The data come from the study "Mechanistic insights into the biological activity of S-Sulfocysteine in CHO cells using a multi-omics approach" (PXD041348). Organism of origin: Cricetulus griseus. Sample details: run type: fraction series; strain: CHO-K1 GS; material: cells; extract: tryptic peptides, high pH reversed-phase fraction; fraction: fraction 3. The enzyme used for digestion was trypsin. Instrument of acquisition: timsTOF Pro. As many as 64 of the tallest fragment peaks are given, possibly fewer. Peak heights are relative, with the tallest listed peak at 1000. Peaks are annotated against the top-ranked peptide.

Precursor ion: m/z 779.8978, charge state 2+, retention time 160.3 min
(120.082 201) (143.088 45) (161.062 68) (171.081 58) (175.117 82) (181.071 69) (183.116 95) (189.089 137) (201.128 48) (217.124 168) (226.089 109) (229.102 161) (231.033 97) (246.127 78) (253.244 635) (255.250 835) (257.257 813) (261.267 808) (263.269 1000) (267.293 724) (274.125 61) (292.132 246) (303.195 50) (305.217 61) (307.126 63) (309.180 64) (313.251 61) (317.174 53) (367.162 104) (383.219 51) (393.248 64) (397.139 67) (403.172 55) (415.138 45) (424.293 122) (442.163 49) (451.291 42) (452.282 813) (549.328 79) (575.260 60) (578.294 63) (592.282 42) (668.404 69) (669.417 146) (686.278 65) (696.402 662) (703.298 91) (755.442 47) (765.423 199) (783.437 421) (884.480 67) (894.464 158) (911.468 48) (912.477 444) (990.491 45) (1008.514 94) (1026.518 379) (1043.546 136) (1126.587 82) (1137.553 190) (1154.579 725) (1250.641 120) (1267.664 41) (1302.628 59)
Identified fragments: immonium F (120.08), y2 (292.13), b1 (452.28), a3 (668.40), b3 (696.40), a4 (755.44), b4-H2O (765.42), b4 (783.44), a5 (884.48), b5-H2O (894.46), b5 (912.48), b6-H2O (1008.51), b6 (1026.52), a7 (1126.59), b7-NH3 (1137.55), b7 (1154.58), b8-NH3 (1250.64), b8 (1267.66)
Assignment: (tmtpro)-FPFSENQIC(cam)L, probability 99%
Modified residues: a TMTpro tag on the N-terminus and carbamidomethylation on C9 | Elemental formula: C65[13C]7H108N14[15N]2O20S | Calculated mass: 1557.7822 Da | Precursor mass error: -0.7 ppm | Bond coverage: 7 of 9 | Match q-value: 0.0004 | Measured neutral mass: 1557.781 Da | Specificity: one end was not made by the enzyme | Order taken from the database: P2-F3, C9-L10